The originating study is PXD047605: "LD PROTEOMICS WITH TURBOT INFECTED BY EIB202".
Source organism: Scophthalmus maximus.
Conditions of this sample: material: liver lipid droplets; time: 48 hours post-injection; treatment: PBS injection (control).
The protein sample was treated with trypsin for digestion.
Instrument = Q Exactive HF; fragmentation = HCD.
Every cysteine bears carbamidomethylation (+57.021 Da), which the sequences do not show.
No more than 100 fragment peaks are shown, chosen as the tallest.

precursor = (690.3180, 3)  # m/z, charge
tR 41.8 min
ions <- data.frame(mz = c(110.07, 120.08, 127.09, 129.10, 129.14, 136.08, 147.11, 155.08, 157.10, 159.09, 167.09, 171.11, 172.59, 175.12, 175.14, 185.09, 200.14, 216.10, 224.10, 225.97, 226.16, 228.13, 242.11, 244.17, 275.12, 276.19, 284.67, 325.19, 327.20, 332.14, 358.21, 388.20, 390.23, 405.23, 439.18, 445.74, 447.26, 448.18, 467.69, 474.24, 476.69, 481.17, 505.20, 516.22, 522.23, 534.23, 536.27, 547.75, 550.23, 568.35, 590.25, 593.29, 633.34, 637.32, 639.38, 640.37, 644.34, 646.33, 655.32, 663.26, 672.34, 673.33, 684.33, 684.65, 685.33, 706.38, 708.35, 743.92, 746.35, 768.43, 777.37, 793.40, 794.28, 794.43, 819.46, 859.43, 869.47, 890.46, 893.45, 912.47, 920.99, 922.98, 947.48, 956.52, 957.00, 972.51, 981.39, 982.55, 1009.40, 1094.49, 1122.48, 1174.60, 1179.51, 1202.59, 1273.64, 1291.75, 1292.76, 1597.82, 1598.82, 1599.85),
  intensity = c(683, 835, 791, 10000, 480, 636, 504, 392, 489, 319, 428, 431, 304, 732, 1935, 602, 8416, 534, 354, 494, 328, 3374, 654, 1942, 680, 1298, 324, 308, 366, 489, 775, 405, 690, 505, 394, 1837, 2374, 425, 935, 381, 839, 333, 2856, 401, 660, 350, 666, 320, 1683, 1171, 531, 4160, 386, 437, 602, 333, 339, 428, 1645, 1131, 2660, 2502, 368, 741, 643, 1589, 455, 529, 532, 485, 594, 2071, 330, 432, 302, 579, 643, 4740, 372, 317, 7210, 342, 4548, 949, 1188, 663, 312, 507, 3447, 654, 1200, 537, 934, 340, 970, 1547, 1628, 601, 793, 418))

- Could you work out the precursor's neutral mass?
  Multiplying (m/z − 1.00728) by 3 gives a neutral mass of 2067.932 Da.

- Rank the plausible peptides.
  {"HHQMEMTGGLGPSIGMVMR": 0.90}

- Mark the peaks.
  175.12 [y(1)], 405.23 [y(3)], 536.27 [y(4)], 593.29 [y(5)], 706.38 [y(6)], 793.40 [y(7)], 890.46 [y(8)], 445.74 [y(8)^2], 947.48 [y(9)], 474.24 [y(9)^2], 1174.60 [y(12)], 275.12 [b(2)], 534.23 [b(4)], 663.26 [b(5)], 332.14 [b(5)^2], 448.18 [b(7)^2], 476.69 [b(8)^2], 1009.40 [b(9)], 505.20 [b(9)^2], 1122.48 [b(10)], 1179.51 [b(11)], 590.25 [b(11)^2], 388.20 [y(3)-NH3], 439.18 [b(7)-H2O^2], 467.69 [b(8)-H2O^2], 1094.49 [a(10)], 684.65 [p-NH3^3], 216.10 [internal-TGG], 224.10 [internal-GPS-H2O], 228.13 [internal-GGL], 242.11 [internal-GPS], 325.19 [internal-GLGP], 110.07 [imm(H)]

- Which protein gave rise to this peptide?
  Alanine--glyoxylate aminotransferase (SMAX5B_005787, A0A2U9BJZ0), residues 399 to 417 (not unique: other genes encoding it, 1).

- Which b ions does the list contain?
  b2, b4, b5, b7, b8, b9, b10 and b11.